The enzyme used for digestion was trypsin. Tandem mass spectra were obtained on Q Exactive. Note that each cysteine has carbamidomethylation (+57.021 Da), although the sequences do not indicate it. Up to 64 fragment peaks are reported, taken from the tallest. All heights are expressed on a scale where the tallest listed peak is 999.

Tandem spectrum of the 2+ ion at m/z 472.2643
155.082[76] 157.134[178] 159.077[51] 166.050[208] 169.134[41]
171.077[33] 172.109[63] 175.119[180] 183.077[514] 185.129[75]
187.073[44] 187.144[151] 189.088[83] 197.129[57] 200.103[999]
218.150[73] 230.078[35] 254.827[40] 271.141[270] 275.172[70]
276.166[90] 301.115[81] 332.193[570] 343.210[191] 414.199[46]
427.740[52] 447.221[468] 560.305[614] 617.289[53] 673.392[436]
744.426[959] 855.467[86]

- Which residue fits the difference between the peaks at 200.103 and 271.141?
  Here the gap is 71.038, a match for alanine (A) with its residue mass of 71.037.

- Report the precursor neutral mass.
  Computed: 942.514 Da. Method: (m/z − 1.00728) × 2.

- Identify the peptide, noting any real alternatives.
  1) AQAIIDGGAK (confident, 99%)

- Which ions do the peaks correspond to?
  157.134 (int AI-CO), 172.109 (a2), 183.077 (b2-NH3), 185.129 (int AI), 200.103 (b2), 218.150 (y2), 230.078 (int DGG), 271.141 (b3), 275.172 (y3), 301.115 (int DGGA), 332.193 (y4), 427.740 (y9-H2O++), 447.221 (y5), 560.305 (y6), 673.392 (y7), 744.426 (y8)

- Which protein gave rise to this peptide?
  Glyceraldehyde-3-phosphate dehydrogenase (GAPD1, B8BQU2, Thalassiosira pseudonana), residues 142 to 151 (shared; other genes: 1).